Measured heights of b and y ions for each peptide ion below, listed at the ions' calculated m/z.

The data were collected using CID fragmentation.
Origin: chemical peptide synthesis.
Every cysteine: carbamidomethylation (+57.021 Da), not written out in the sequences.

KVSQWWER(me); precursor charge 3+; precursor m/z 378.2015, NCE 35
159.592 4 y2++
189.135 10 y1
222.134 4 b4++
228.171 11 b2
252.632 33 y3++
315.203 100 b3
318.177 83 y2
345.672 26 y4++
408.214 47 b6++
409.701 3 y5++
443.261 35 b4
453.217 43 y6++
472.735 6 b7++
502.751 7 y7++
504.257 87 y3
629.341 14 b5
690.336 6 y4

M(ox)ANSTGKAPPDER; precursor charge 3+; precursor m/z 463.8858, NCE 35
175.119 2 y1
219.080 7 b2
258.624 2 y4++
304.162 18 y2
307.151 100 y5++
342.669 8 y6++
353.663 9 b7++
389.182 61 b8++
406.717 5 y7++
419.188 9 y3
420.155 6 b4
435.227 4 y8++
437.708 13 b9++
516.241 28 y4
521.202 1 b5
529.267 2 y10++
543.748 16 b11++
578.224 1 b6
586.289 19 y11++
613.294 91 y5
621.807 5 y12++
684.331 10 y6
706.319 5 b7
777.356 24 b8

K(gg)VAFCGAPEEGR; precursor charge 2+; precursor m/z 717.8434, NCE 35
232.140 5 y2
329.661 3 y6++
342.214 19 b2
358.172 2 y7++
361.183 12 y3
389.189 2 b6++
413.251 27 b3
424.708 2 b7++
438.187 2 y8++
473.234 3 b8++
490.226 4 y4
511.722 2 y9++
547.240 3 y10++
560.319 24 b4
587.278 100 y5
596.774 8 y11++
602.277 2 b10++
630.788 3 b11++
658.315 13 y6
777.371 6 b6
848.408 53 b7
875.368 48 y8
945.461 5 b8
1022.436 60 y9
1074.504 4 b9
1093.473 93 y10
1192.542 3 y11
1203.546 6 b10
1260.568 2 b11

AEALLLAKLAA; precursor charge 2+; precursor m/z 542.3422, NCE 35
161.092 2 y2
201.087 2 b2
272.124 3 b3
274.176 2 y3
385.208 6 b4
402.271 11 y4
405.758 3 b8++
406.784 2 y8++
442.302 5 y9++
462.300 18 b9++
473.308 16 y5
498.292 100 b5
506.824 4 y10++
586.392 16 y6
611.376 14 b6
682.413 13 b7
699.476 10 y7
810.508 7 b8
812.560 2 y8
883.598 4 y9
923.592 25 b9
994.630 7 b10

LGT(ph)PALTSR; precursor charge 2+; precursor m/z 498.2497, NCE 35
171.113 2 b2
175.119 1 y1
262.151 5 y2
274.164 2 y5++
322.690 5 y6++
352.127 57 b3
363.199 15 y3
413.197 5 y7++
441.708 5 y8++
449.180 100 b4
476.283 17 y4
520.217 2 b5
547.320 6 y5
644.373 86 y6
825.387 2 y7
882.408 3 y8

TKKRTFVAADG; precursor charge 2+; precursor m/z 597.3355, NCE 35
191.066 3 y2
230.150 4 b2
333.140 3 y4
418.717 1 y8++
431.269 10 b7++
466.787 26 b8++
482.764 1 y9++
502.306 85 b9++
514.346 4 b4
546.812 5 y10++
559.819 100 b10++
579.277 22 y6
615.394 5 b5
762.462 5 b6
836.426 5 y8
861.531 23 b7
932.568 5 b8
964.521 15 y9
1003.605 4 b9

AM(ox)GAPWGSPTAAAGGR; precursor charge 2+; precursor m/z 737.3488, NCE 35
219.080 2 b2
276.101 9 b3
289.162 3 y3
347.138 19 b4
360.199 4 y4
431.236 4 y5
502.273 3 y6
564.283 45 y12++
599.802 2 y13++
603.321 1 y7
628.313 3 y14++
630.270 14 b6
687.292 5 b7
700.374 24 y8
701.830 8 y15++
774.324 8 b8
787.406 9 y9
844.427 25 y10
972.424 1 b10
1030.506 4 y11
1043.462 2 b11
1114.499 3 b12
1127.559 100 y12
1185.536 3 b13
1255.618 5 y14

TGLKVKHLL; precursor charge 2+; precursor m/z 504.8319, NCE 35
159.076 1 b2
245.186 8 y2
272.160 3 b3
369.255 4 y6++
382.245 21 y3
400.255 6 b4
425.797 22 y7++
439.285 100 b8++
454.308 6 y8++
499.324 4 b5
510.340 2 y4
609.408 11 y5
627.419 10 b6
737.503 8 y6
764.478 3 b7
877.562 1 b8

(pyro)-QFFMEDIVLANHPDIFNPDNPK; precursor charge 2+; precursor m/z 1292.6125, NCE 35
406.176 12 b3
473.235 1 y4
537.217 14 b4
570.288 25 y5
666.259 17 b5
684.331 12 y6
704.336 1 y12++
763.361 5 b13++
781.286 52 b6
796.397 5 y14++
831.400 10 y7
845.931 8 y15++
894.370 41 b7
902.473 24 y16++
944.484 22 y8
959.987 8 y17++
993.439 34 b8
1007.972 2 b17++
1024.508 6 y18++
1056.498 2 b18++
1059.510 6 y9
1090.028 2 y19++
1106.523 9 b9
1114.012 4 b19++
1156.563 100 y10
1163.562 5 y20++
1171.033 1 b20++
1177.560 4 b10
1219.560 5 b21++
1237.096 4 y21++
1293.622 3 y11
1407.665 36 y12
1428.662 29 b12
1478.702 44 y13
1525.714 1 b13
1591.786 35 y14
1640.741 12 b14
1690.855 14 y15
1753.825 7 b15
1803.939 1 y16
1900.894 8 b16
1918.966 2 y17

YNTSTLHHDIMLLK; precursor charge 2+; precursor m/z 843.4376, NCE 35
260.197 5 y2
278.114 2 b2
373.281 11 y3
379.161 5 b3
435.249 1 y7++
466.193 4 b4
477.725 1 b8++
503.779 4 y8++
504.321 12 y4
535.239 1 b9++
560.321 2 y9++
567.241 4 b5
591.781 13 b10++
610.845 7 y10++
617.405 37 y5
654.361 13 y11++
657.301 53 b11++
680.325 4 b6
704.884 58 y12++
713.843 100 b12++
732.432 20 y6
761.906 21 y13++
770.385 55 b13++
817.384 36 b7
869.491 43 y7
954.443 13 b8
1006.550 58 y8
1069.470 34 b9
1119.634 24 y9
1182.554 19 b10
1220.682 23 y10
1307.714 8 y11
1313.594 24 b11
1408.762 9 y12
1426.678 30 b12
1522.805 2 y13
1539.762 17 b13

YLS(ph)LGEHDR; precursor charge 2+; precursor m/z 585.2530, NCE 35
175.119 11 y1
277.155 32 b2
290.146 13 y2
363.680 9 y6++
427.205 30 y3
444.153 26 b3
447.179 100 y7++
503.721 8 y8++
556.247 14 y4
557.237 6 b4
613.269 84 y5
614.259 21 b5
726.353 67 y6
743.301 1 b6
880.360 8 b7
893.351 72 y7
995.387 17 b8